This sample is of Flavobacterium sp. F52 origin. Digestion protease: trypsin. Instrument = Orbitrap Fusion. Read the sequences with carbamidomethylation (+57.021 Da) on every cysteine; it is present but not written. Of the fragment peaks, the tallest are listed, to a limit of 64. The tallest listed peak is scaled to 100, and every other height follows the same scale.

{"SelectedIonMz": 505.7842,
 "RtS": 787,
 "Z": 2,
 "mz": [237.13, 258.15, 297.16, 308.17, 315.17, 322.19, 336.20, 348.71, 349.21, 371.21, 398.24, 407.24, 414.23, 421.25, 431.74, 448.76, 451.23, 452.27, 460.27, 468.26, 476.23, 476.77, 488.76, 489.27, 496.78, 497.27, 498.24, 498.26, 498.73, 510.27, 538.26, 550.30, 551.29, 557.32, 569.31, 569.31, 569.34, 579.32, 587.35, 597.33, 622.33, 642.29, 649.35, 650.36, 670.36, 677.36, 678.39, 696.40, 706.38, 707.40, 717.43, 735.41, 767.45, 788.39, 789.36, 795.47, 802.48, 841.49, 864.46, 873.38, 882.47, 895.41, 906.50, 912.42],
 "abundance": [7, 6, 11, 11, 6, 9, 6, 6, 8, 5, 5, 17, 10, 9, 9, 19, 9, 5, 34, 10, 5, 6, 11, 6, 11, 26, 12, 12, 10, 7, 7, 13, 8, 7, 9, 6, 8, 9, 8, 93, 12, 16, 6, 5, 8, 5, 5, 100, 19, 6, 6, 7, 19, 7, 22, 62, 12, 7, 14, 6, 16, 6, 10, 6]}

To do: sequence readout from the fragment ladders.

The precursor's neutral mass is 1009.554 Da, given m/z 505.7842 and charge 2+.

The y-ion series, read from the C-terminus, with a start of 19.018 (water plus a proton):
y? 460.27: +441.25 = an open gap
y? 597.33: +137.06 = H
y? 696.40: +99.07 = V
y? 795.47: +99.07 = V
Last y -> MH+ (whole peptide): 215.09 = perhaps N + T, or Q + S (order unknown)

Beginning at a proton (1.007), read the b ions from the N-terminus:
b? 315.17: +314.16 = perhaps K + W (order unknown)
b? 414.23: +99.06 = V
b? 551.29: +137.06 = H
b? 622.33: +71.04 = A
b? 735.41: +113.08 = L/I
b? 864.46: +129.05 = E
The last b ion falls 128.09 short of MH+ minus water, which corresponds to K

Partial sequence: [215.09 Da]VVHALEK. L is written for L/I.

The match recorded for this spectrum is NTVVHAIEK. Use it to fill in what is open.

NT weighs 215.091, for the gap of 215.09.
Its calculated mass is 1009.556 Da, and the precursor gives 1009.554.

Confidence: firm, 99%
Annotated peaks: 237.13 is internal VH, 258.15 is y2-H2O, 297.16 is b3-H2O, 308.17 is internal VHA, 315.17 is b3, 336.20 is internal VVH, 348.71 is y6^2, 398.24 is y7^2, 407.24 is internal VVHA, 414.23 is b4, 421.25 is internal VHAI, 448.76 is y8^2, 460.27 is y4, 496.78 is parent-H2O^2, 497.27 is parent-NH3^2, 551.29 is b5, 579.32 is y5-H2O, 597.33 is y5, 622.33 is b6, 678.39 is y6-H2O, 696.40 is y6, 735.41 is b7, 795.47 is y7, 864.46 is b8